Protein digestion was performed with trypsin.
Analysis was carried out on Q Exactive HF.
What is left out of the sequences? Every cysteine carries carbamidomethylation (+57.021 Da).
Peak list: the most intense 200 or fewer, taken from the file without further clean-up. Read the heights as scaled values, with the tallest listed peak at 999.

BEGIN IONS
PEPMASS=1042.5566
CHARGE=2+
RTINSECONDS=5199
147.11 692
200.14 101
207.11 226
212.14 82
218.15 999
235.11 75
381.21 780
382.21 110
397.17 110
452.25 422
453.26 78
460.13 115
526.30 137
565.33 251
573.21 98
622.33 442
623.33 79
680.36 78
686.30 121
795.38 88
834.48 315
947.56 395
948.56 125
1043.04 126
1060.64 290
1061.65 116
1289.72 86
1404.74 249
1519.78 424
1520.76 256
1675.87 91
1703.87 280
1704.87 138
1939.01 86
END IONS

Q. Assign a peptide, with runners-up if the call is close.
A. GVPRPDLVLLNDDDLAYAK (prob. 99%)

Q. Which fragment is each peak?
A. y2 (218.15); y3 (381.21); y1 (147.11); b6 (622.33); b14 (1519.78); y4 (452.25); b9 (947.56); b8 (834.48); b10 (1060.64); b16 (1703.87); y5 (565.33); b13 (1404.74); internal-AY-CO (207.11); b16 iso1 (1704.87); b9 iso1 (948.56); b10 iso1 (1061.65); y3 iso1 (382.21); y2-H2O (200.14); y7 (795.38); b12 (1289.72); y6 (680.36); internal-AY (235.11)

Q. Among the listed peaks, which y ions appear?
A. y1, y2, y3, y4, y5, y6 and y7.

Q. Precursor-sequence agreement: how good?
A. Calc. m/z 1042.5548, error +1.8 ppm.

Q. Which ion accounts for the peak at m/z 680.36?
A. Assignment for m/z 680.36: y6, i.e. the last 6 residues (DLAYAK), charge 1+.

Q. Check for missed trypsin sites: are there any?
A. No.